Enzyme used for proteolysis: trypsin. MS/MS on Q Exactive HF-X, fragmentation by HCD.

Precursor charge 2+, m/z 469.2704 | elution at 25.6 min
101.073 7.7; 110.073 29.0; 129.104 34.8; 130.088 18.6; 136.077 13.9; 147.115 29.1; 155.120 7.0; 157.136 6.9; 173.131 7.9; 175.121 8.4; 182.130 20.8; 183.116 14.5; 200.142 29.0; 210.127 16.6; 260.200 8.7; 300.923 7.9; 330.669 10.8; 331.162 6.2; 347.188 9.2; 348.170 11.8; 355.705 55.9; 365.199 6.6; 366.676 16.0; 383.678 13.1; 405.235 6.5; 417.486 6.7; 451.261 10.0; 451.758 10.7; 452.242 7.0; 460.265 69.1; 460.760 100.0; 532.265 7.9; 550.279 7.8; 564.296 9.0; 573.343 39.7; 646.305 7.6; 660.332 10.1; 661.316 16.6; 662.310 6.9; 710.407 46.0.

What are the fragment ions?
147.115 y1 +K, 260.200 y2 +I, 573.343 y5 +GQQ, 710.407 y6 +H, 355.705 y6²⁺, 405.235 y7²⁺ +V, 365.199 b3 +QVH, 550.279 b5 +GQ, 129.104 y1-H2O, 130.088 y1-NH3, 210.127 b2-H2O, 347.188 b3-H2O, 348.170 b3-NH3, 532.265 b5-H2O, 660.332 b6-H2O, 661.316 b6-NH3, 330.669 b6-H2O²⁺, 331.162 b6-NH3²⁺, 101.073 a1, 200.142 a2, 460.265 precursor-H2O²⁺, 460.760 precursor-NH3²⁺, 110.073 immonium H

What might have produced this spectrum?
* QVHGQQIK	0.99

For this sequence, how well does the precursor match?
From the calculated m/z, 469.2643, an error of +12.9 ppm follows.

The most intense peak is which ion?
Ion precursor-NH3²⁺ is the peak at m/z 460.760: the whole peptide after loss of ammonia.